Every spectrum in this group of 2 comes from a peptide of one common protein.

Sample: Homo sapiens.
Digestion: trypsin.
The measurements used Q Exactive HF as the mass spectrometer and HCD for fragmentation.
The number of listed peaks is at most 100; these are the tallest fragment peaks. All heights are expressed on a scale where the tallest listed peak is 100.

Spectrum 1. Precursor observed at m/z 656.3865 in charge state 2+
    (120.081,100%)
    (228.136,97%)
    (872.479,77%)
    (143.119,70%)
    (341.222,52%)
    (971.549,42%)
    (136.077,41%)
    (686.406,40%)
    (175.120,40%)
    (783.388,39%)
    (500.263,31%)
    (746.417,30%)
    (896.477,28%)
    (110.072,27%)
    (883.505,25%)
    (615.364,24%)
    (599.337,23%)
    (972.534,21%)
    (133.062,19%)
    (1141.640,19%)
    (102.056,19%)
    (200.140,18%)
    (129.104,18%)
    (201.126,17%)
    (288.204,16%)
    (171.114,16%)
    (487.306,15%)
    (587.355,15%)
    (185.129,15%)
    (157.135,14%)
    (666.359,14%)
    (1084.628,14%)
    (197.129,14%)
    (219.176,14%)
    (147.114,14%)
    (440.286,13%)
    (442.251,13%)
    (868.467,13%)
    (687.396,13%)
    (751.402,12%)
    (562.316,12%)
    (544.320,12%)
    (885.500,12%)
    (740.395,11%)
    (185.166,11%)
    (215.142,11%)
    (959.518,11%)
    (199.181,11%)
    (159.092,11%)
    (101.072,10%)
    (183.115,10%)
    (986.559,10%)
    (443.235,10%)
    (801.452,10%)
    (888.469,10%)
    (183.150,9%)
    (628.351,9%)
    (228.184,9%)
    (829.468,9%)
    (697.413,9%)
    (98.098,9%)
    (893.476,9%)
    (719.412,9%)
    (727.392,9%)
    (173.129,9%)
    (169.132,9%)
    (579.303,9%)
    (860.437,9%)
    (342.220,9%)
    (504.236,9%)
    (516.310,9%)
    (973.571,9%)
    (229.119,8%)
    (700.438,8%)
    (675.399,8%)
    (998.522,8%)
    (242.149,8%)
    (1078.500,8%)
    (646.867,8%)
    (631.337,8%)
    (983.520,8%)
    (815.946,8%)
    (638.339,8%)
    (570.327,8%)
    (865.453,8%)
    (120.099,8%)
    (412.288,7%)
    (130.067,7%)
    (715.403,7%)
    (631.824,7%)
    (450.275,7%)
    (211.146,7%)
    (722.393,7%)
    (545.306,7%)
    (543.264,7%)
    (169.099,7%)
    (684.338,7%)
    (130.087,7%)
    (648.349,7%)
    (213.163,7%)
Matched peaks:
175.120 y1
544.320 y5
615.364 y6
686.406 y7
872.479 y8
971.549 y9
1084.628 y10
1141.640 y11
171.114 b1
228.136 b2
341.222 b3
440.286 b4
697.413 b6
143.119 a1
200.140 a2
442.251 int(WAAL)
101.072 imm(Q)
159.092 imm(W)
Proposed peptide: (cam)-LGLVWAALQGAR [probable]

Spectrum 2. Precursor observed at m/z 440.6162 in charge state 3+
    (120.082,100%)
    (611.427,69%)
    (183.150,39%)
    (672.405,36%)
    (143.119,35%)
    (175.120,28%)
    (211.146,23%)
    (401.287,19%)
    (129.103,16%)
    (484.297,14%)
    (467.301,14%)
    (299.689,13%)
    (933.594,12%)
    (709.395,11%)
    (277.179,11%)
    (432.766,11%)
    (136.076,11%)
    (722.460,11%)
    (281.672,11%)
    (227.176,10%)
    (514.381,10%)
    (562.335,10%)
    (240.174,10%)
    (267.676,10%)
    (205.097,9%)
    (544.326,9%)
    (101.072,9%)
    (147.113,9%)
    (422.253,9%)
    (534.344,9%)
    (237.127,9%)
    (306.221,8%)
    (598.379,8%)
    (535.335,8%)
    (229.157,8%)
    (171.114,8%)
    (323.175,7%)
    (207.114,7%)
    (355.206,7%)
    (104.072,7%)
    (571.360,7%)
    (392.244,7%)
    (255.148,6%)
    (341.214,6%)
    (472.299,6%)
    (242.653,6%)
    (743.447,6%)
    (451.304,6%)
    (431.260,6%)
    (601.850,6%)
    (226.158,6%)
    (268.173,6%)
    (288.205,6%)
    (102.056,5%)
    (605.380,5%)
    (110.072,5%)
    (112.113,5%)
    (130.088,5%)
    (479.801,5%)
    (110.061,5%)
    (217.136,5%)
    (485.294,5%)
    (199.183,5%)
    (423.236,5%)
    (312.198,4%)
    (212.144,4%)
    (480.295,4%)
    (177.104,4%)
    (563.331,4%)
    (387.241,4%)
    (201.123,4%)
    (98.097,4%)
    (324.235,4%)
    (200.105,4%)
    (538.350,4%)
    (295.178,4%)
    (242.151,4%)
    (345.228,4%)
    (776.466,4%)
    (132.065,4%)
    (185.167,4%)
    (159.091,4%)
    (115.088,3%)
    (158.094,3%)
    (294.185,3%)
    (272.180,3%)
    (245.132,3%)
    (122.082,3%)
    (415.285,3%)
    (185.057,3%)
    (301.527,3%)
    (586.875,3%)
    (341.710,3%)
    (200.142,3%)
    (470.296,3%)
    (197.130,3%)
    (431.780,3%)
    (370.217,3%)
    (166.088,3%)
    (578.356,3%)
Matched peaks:
175.120 y1
288.205 y2
401.287 y3
514.381 y4
611.427 y5
306.221 y5²⁺
933.594 y8
467.301 y8²⁺
538.350 y9²⁺
586.875 y10²⁺
245.132 b2
387.241 b3
484.297 b4
242.653 b4²⁺
709.395 b6
355.206 b6²⁺
158.094 y1-NH3
722.460 y6-NH3
578.356 y10-NH3²⁺
370.217 b3-NH3
563.331 b5-H2O
217.136 a2
323.175 int(PPQ)
562.335 int(PK(me)PPQ)
101.072 imm(Q)
120.082 imm(F)
Proposed peptide: FPK(me)PPQPIILR [probable]

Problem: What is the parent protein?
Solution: Laminin subunit alpha-5 (LAMA5, O15230).